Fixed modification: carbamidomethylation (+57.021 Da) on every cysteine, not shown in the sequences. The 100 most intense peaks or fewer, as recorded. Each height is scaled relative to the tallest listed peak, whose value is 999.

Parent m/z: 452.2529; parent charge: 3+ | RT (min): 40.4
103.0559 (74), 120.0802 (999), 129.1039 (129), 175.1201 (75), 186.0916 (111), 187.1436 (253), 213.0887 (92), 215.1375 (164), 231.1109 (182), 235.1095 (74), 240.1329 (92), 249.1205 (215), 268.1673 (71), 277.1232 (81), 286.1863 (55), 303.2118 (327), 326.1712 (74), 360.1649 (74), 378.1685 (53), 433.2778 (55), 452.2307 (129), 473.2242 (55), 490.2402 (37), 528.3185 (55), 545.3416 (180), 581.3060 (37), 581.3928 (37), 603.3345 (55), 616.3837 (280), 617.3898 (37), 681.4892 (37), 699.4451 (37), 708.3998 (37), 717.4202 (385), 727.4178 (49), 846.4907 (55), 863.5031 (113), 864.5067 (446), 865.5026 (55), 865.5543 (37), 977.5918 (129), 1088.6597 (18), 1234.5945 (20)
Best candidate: FETLFTALEKR
How sure: very strong, 99%
Formula: C63H99N15O18
Precursor error: +5.6 ppm
Intensity explained: 63%
Bonds covered: 8 of 10
Observed mass: 1353.737 Da
Order not shown by the fragments: F1-E2, L8-E9
What each peak is:
mz,ion
120.0802,imm(F)
175.1201,y1
249.1205,a2
277.1232,b2
286.1863,y2-NH3
303.2118,y2
360.1649,b3-H2O
378.1685,b3
528.3185,y4-NH3
545.3416,y4
616.3837,y5
617.3898,y5 13C
717.4202,y6
846.4907,y7-H2O
864.5067,y7
865.5026,y7 13C
977.5918,y8

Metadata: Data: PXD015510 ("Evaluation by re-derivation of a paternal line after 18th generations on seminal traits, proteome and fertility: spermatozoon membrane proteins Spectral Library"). Taxon: Oryctolagus cuniculus cuniculus. The sample: strain: paternal line R; material: spermatozoa. The peptides come from proteins digested with trypsin. The measurements were made on TripleTOF 5600.